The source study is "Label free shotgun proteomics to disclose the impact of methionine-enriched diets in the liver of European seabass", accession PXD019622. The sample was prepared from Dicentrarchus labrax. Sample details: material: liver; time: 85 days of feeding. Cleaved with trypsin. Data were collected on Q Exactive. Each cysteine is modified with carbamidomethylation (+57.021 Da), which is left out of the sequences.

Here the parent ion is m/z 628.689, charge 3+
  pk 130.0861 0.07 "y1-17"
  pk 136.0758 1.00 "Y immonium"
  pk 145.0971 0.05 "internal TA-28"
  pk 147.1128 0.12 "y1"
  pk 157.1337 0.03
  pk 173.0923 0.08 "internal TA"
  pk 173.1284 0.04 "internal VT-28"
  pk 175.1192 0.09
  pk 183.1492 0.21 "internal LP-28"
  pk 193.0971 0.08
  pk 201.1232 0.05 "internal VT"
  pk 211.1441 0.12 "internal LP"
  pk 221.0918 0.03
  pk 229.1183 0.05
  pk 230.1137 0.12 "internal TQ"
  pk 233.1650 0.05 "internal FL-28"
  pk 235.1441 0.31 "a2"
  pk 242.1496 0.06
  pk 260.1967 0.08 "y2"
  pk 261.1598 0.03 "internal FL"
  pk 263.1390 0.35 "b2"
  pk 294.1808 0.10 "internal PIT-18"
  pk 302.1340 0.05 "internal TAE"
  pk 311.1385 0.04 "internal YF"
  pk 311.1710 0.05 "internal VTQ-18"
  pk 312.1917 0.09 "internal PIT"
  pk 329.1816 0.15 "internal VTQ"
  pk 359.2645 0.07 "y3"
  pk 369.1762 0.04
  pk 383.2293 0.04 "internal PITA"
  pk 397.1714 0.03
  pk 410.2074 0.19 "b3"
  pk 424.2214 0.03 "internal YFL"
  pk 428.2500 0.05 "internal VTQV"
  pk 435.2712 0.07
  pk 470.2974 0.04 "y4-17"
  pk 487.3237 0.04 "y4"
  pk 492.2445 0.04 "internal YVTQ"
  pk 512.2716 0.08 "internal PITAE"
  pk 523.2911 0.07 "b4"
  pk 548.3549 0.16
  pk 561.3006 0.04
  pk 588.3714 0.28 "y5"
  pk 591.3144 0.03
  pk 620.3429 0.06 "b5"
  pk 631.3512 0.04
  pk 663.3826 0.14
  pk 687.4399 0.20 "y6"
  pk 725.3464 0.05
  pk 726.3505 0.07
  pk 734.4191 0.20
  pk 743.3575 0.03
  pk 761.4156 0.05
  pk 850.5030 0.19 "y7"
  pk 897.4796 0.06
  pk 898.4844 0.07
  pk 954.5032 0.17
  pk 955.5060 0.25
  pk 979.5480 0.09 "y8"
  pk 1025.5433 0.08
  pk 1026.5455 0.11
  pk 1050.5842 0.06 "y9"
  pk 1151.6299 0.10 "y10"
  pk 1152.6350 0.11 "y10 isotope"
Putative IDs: {"VYFLPITAEYVTQVIK": "99%"}
Mods: none; Matched intensity: 70%; Cleavages seen: 14 of 15; Protein: Multifunctional protein CAD (cad, A0A8C4HKD8); Position in protein: 457-472; Species: Dicentrarchus labrax; Measured neutral mass: 1883.045 Da